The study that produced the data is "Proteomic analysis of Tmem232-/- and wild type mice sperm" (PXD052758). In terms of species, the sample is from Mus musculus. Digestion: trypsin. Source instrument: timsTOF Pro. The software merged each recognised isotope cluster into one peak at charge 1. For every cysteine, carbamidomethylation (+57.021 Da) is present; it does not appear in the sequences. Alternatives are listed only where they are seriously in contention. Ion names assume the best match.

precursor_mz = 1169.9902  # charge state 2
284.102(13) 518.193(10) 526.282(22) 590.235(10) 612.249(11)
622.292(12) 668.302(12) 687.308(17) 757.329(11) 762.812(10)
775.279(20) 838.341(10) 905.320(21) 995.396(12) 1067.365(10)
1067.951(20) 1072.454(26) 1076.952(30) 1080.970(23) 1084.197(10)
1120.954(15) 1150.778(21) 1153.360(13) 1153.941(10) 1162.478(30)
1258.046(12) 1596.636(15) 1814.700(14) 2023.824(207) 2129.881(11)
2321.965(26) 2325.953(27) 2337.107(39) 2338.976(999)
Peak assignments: 526.282 [b5], 668.302 [b6-H2O], 775.279 [y6], 1067.951 [y18-H2O++], 1072.454 [b10], 1076.952 [y18++], 1080.970 [b19++], 1596.636 [y13], 2023.824 [y17], 2338.976 [prec]
Hits:
1. VSEPICGSNQVTYEGECHLC [0.90]
Elemental formula: C95H147N27O36S3
Explained intensity: 79%
Bonds covered: 7 of 19
Organism: Mus musculus
Termini: one end was not made by the enzyme
Stretches of unproven order: V1-S2, P4-I5, C6-G7, S8-Q10, V11-E14, G15-L19